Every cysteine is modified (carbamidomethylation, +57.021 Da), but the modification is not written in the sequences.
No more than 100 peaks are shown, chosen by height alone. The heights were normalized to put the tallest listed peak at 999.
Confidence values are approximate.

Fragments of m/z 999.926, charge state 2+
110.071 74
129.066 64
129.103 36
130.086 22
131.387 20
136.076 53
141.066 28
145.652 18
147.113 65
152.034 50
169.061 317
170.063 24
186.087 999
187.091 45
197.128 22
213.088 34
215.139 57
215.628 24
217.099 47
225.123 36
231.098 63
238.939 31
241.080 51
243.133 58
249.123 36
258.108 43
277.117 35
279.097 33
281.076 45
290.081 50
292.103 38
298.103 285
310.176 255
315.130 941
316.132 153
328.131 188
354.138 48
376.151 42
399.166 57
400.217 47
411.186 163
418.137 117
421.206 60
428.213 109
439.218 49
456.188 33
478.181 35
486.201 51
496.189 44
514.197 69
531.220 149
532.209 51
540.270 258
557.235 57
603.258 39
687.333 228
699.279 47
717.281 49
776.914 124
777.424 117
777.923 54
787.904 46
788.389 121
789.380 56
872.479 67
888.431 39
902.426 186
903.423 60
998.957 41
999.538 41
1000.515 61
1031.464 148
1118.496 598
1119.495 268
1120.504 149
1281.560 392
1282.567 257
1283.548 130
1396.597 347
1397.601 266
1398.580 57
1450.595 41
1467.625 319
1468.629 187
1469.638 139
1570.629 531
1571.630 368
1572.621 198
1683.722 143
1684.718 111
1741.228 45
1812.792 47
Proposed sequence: QELCADYSENTFTEYK picked at isotope +1
Match confidence: 0.90
Mods: only the fixed ones; Protein: Vitamin D-binding protein (GC, P02774); Neutral mass: 1997.837 Da (M+1 peak)
Peaks accounted for:
129.103  y1-H2O+
130.086  y1-NH3+
136.076  immonium Y
147.113  y1+
241.080  b2-NH3+
258.108  b2+
310.176  y2+
421.206  y3-H2O+
439.218  y3+
514.197  b4-NH3+
531.220  b4+
540.270  y4+
687.333  y5+
699.279  b6-H2O+
717.281  b6+
788.389  y6+
902.426  y7+
903.423  y7+ M+1
1031.464  y8+
1118.496  y9+
1119.495  y9+ M+1
1120.504  y9+ M+2
1281.560  y10+
1282.567  y10+ M+1
1396.597  y11+
1397.601  y11+ M+1
1450.595  y12-NH3+
1467.625  y12+
1468.629  y12+ M+1
1469.638  y12+ M+2

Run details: Sample origin: Homo sapiens. Dissociation method: HCD.